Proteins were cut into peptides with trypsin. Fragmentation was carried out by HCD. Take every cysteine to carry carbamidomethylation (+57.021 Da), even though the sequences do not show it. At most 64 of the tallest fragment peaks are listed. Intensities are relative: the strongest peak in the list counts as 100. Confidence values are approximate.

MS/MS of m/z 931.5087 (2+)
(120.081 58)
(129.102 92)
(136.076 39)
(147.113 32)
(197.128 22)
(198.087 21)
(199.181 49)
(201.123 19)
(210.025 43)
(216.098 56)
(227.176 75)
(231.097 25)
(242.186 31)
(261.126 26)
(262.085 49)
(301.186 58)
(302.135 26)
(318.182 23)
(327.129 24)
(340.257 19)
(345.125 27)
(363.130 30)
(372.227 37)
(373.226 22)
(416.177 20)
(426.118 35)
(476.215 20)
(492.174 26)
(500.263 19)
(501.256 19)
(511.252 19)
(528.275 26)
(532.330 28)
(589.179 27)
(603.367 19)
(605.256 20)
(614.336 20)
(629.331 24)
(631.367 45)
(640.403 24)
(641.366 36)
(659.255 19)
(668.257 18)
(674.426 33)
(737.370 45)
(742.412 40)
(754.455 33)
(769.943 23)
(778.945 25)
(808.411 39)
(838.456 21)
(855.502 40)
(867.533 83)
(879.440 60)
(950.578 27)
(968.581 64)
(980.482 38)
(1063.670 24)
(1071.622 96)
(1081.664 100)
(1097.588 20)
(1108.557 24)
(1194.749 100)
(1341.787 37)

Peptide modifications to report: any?
Yes: oxidation on M12.

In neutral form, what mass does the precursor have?
From (m/z − 1.00728) × 2 we get 1861.003 Da.

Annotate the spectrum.
668.257 -> y6, 1108.557 -> y10, 227.176 -> b2, 340.257 -> b3, 640.403 -> b6, 754.455 -> b7, 867.533 -> b8, 968.581 -> b9, 1081.664 -> b10, 1194.749 -> b11, 1341.787 -> b12, 778.945 -> b14++, 950.578 -> b9-H2O, 532.330 -> b10-H2O++, 769.943 -> b14-H2O++, 199.181 -> a2, 302.135 -> int(TEA), 416.177 -> int(NTEA), 492.174 -> int(M[+15.9949]NTE)

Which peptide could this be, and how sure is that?
ILLKGDNITLLM[+15.9949]NTEAS - 0.90

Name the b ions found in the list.
b2, b3, b6, b7, b8, b9, b10, b11, b12 and b14.

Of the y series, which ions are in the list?
y6 and y10.

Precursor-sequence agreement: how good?
The computed m/z is 931.5006; the error is therefore +8.7 ppm.

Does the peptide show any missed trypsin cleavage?
Yes, 1: after K4.